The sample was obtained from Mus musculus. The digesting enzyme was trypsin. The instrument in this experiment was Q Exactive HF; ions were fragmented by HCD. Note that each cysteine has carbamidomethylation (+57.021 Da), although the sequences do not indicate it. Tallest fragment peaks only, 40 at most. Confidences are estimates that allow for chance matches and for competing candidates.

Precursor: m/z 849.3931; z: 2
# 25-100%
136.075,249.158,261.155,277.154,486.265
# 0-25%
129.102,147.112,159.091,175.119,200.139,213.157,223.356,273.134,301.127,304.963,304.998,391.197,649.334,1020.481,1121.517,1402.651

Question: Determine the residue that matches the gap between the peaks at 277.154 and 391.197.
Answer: Peak-to-peak difference 114.043; matches asparagine (N), residue mass 114.043.

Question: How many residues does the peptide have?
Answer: Residue count: 14.

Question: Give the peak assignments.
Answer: 147.112 = y_1 +K, 261.155 = y_3 +GG, 486.265 = y_5 +PQ, 649.334 = y_6 +Y, 1020.481 = y_9 +EQN, 1121.517 = y_10 +T, 277.154 = b_2 +YI, 391.197 = b_3 +N, 129.102 = y_1-H2O, 249.158 = a_2, 273.134 = int. NW-CO, 301.127 = int. NW, 136.075 = immonium Y, 159.091 = immonium W

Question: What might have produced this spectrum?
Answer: YINWTEQNYPQGGK
Estimated confidence: 99%
Runners-up: -